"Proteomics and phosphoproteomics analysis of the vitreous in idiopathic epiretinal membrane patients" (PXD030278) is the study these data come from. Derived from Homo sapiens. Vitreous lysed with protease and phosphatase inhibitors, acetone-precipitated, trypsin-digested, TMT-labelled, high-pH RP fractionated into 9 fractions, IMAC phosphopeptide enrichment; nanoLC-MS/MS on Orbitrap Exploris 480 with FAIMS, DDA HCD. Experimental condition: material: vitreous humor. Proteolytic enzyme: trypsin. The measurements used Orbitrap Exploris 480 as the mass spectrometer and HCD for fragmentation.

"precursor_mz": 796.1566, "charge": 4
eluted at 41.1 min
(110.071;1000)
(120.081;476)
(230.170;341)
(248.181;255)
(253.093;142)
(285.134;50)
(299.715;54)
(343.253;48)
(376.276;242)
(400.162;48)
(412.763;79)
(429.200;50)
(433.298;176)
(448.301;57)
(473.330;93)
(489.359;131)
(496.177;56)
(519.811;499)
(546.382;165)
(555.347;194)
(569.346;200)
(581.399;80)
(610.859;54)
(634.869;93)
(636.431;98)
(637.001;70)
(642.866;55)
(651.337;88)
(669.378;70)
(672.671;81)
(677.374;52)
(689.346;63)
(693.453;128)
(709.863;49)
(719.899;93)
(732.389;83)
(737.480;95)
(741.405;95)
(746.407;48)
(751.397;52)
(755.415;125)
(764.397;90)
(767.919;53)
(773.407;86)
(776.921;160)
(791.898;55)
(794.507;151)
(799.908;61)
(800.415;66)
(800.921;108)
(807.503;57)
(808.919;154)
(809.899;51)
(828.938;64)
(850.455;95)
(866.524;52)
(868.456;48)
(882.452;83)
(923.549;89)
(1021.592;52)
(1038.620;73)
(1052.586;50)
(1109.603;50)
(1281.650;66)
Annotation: 376.276: y1 +K(tmt), 489.359: y2 +L, 636.431: y3 +F, 737.480: y4 +T, 866.524: y5 +E, 1052.586: y6 +E(cam), 1281.650: y8 +DN, 709.863: y9++ +H, 343.253: b1 +(tmt)-L, 299.715: b3++ +VR, 412.763: b5++ +PE, 1038.620: b7 +VD, 519.811: b7++, 569.346: b8++ +V, 642.866: b9++ +M(ox), 773.407: b11++ +C(cam)T, 808.919: b12++ +A, 882.452: b13++ +F, 672.671: b15+++ +HD, 809.899: y11-H2O++, 581.399: b3-NH3, 807.503: b5-NH3, 1021.592: b7-NH3, 764.397: b11-H2O++, 799.908: b12-H2O++, 800.415: b12-NH3++, 791.898: prec-NH3++++, 253.093: HD internal, 285.134: FH internal, 400.162: FHD internal, 110.071: immonium H, 120.081: immonium F, 230.170: whole tag, 800.921: b12-NH3++ M+1
Best hit: (tmt)-LVRPEVDVM(ox)C(cam)TAFHDNE(cam)ETFLK(tmt) 25%; or (tmt)-LVRPEVDVM(ox)C(cam)TAFHD(cam)NEETFLK(tmt) 20%; or (tmt)-LVRPEVDVM(ox)C(cam)TAFHDNEE(cam)TFLK(tmt) 15%; or (tmt)-LVRPEVDVM(ox)C(cam)TAFH(cam)DNEETFLK(tmt) 10%
Positional isomers that this scan does not fully resolve.
Measured neutral mass: 3180.597 Da